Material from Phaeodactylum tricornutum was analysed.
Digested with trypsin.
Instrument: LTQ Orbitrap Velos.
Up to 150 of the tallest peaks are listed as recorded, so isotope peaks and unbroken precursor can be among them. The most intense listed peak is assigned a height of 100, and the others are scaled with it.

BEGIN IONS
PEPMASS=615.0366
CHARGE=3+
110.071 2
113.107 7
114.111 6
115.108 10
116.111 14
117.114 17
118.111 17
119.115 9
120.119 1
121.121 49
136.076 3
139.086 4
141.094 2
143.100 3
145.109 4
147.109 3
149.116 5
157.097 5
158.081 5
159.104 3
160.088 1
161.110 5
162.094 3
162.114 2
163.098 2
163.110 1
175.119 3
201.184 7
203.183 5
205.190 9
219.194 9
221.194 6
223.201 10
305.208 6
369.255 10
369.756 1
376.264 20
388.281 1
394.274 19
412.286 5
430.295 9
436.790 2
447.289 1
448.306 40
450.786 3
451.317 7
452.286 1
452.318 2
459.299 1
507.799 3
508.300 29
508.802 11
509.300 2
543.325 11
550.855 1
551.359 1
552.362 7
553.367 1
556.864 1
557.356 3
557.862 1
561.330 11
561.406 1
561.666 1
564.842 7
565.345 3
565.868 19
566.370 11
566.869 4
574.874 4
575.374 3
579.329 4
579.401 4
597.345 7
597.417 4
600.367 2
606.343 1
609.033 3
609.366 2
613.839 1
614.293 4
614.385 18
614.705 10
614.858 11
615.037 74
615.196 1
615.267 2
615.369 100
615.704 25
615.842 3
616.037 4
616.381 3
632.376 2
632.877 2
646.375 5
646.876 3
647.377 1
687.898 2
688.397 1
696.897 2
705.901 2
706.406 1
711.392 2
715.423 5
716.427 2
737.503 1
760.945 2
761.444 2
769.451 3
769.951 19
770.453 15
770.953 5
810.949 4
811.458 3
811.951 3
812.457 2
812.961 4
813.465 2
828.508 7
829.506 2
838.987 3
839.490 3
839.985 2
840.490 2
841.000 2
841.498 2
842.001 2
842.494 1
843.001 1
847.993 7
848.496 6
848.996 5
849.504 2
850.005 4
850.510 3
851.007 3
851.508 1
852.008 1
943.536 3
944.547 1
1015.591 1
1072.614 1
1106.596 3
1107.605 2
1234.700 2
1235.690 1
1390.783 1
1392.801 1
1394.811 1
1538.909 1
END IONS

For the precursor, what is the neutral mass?
Computed: 1842.088 Da. Method: (m/z − 1.00728) × 3.

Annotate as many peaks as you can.
reporter ion (113.107); reporter ion (114.111); reporter ion (115.108); reporter ion (116.111); reporter ion (117.114); reporter ion (118.111); reporter ion (119.115); reporter ion (120.119); reporter ion (121.121); Y immonium (136.076); cleaved tag (305.208); b1^2 (369.255); b1^2 isotope (369.756); b2^2 (450.786); y1 (451.317); y1 isotope (452.318); b3^2 (508.300); b3^2 isotope (508.802); b3^2 2nd isotope (509.300); y2 (552.362); y2 isotope (553.367); b4^2 (564.842); b4^2 isotope (565.345); parent-H2O^3 (609.033); parent-H2O^3 isotope (609.366); parent^3 (615.037); parent^3 isotope (615.369); parent^3 2nd isotope (615.704); parent^3 3rd isotope (616.037); b5^2 (646.375); b5^2 isotope (646.876); b5^2 2nd isotope (647.377); b6-H2O^2 (687.898); b6-H2O^2 isotope (688.397); b6^2 (696.897); y3 (715.423); y3 isotope (716.427); b1 (737.503); y4 (828.508); y4 isotope (829.506); y5 (943.536); y5 isotope (944.547); b3 (1015.591); y6 (1106.596); y6 isotope (1107.605); b6 (1392.801)

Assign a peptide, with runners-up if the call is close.
#1 (itraq8)-K(itraq8)YDLYTK(itraq8) | 0.99

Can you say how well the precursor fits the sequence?
Compared with the calculated m/z (615.0412), the error amounts to -7.6 ppm.

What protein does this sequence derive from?
Pyridine nucleotide-disulfide oxidoreductase domain-containing protein 1 (PTTT1_LOCUS9729, A0A8J9TG59), residues 634 to 640.